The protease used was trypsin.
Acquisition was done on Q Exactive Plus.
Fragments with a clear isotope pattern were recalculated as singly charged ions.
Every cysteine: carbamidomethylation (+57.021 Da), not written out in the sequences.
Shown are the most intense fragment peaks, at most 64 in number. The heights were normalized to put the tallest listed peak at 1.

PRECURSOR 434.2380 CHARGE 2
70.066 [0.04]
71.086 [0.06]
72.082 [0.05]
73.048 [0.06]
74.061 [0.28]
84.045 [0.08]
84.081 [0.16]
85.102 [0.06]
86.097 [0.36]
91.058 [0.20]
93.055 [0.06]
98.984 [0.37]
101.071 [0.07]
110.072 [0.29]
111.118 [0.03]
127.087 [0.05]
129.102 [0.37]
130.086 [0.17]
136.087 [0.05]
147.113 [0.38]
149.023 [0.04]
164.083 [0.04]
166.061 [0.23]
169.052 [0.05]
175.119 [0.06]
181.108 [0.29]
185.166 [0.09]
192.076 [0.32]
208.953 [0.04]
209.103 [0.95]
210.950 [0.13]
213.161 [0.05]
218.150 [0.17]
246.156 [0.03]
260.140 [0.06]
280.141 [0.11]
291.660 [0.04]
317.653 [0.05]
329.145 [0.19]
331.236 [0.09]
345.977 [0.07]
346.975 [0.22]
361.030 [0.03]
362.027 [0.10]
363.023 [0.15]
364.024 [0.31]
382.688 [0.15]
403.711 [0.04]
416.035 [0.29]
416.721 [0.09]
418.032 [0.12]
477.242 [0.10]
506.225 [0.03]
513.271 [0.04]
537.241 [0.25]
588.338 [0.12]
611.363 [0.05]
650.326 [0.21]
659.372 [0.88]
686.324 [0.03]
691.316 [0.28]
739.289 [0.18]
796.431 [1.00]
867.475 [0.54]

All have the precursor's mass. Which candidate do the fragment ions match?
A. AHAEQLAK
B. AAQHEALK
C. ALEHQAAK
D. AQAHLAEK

A, which is AHAEQLAK. Matched fragment ions of the b and y series: 10 for A, 4 for B, 4 for C and 2 for D.

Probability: 99%
Ion assignments:
796.431: y7
209.103: b2
659.372: y6
147.113: y1
129.102: y1-H2O
86.097: Imm-L/I
110.072: Imm-H
181.108: a2
537.241: b5
650.326: b6
329.145: AEQ internal
218.150: y2
130.086: y1-NH3
84.081: Imm-K-NH3
588.338: y5
280.141: b3
331.236: y3
84.045: Imm-E-H2O
101.071: Imm-Q